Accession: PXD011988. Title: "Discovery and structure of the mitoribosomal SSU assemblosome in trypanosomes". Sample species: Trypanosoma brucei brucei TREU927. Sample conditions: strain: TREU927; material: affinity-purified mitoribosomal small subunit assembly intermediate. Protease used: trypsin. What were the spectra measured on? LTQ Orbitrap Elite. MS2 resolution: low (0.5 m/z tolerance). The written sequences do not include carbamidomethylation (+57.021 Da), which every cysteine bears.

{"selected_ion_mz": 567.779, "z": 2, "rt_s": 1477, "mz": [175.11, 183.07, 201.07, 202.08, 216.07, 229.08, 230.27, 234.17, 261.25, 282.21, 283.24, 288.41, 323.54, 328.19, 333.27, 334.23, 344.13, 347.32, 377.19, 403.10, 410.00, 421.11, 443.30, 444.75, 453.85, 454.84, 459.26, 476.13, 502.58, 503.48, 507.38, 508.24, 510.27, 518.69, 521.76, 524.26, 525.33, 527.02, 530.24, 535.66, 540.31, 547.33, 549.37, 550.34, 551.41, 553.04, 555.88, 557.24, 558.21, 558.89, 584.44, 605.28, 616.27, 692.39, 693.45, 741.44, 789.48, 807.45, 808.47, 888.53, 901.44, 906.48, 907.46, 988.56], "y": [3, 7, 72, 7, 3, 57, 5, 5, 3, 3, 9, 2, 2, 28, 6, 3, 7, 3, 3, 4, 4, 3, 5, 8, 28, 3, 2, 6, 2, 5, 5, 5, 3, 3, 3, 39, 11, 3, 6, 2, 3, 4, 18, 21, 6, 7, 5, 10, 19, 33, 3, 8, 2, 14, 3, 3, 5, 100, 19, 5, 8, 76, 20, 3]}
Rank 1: DLVDSEELSK
Confidence: confident, 99%
Alternatives: none found
PTMs: none | Chemical formula: C47H79N11O21 | Bond coverage: 8 of 9 | From protein: Uncharacterized protein (TB927.1.3010, Q4GYS2) | Protein's organism: Trypanosoma brucei | Precursor neutral mass: 1133.543 Da
Peak assignments:
y7: 807.45
y8: 906.48
a2: 201.07
b2: 229.08
precursor-H2O++: 558.89
y8++: 453.85
b3: 328.19
y8 iso1: 907.46
y7 iso1: 808.47
y6: 692.39
y8-H2O++: 444.75
y5: 605.28
b8: 901.44
b5: 530.24
y8-H2O: 888.53
b4: 443.30
y2: 234.17
y7-H2O: 789.48
y9++: 510.27
b9: 988.56
y6 iso1: 693.45
y3: 347.32
y4-NH3: 459.26